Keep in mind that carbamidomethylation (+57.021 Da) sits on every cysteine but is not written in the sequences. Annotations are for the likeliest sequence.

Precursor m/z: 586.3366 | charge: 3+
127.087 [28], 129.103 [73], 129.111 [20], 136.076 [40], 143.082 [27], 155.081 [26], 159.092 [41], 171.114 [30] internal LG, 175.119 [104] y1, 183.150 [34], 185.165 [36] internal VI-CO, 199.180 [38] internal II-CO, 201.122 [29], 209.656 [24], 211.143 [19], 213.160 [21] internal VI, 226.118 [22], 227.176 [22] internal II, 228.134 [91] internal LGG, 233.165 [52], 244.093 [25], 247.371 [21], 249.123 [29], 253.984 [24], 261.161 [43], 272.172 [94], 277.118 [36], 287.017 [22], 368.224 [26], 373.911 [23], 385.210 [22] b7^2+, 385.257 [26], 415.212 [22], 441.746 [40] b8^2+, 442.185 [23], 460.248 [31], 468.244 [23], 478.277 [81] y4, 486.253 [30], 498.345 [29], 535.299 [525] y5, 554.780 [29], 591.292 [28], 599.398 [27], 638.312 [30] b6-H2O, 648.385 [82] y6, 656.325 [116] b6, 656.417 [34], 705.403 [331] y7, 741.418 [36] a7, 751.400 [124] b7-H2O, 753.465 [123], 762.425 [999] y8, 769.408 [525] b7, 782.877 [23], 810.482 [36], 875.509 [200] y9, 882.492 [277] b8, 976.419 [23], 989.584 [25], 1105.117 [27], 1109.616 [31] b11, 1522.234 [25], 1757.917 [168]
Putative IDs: {"[Acetyl]-SDKPSVIILGGLGFVGR": 0.99}
Mods: acetylation on the N-terminus; Elemental formula: C80H133N21O23; Monoisotopic mass: 1755.9883 Da; Precursor error: -0.2 ppm; Share of listed intensity explained: 71%; Bond coverage: 9 of 16; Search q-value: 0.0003; Protein match: NAD-dependent epimerase/dehydratase domain-containing protein (NEMVEDRAFT_v1g182064, A7RUD0); Residues whose order the peaks leave open: S1-V6, F14-G16

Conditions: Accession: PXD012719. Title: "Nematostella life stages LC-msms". Taxon: Nematostella vectensis. The digesting enzyme was trypsin. The mass spectrometer used for acquisition was Q Exactive. Processing: isotope clusters collapsed and converted to charge 1; other peaks left as measured.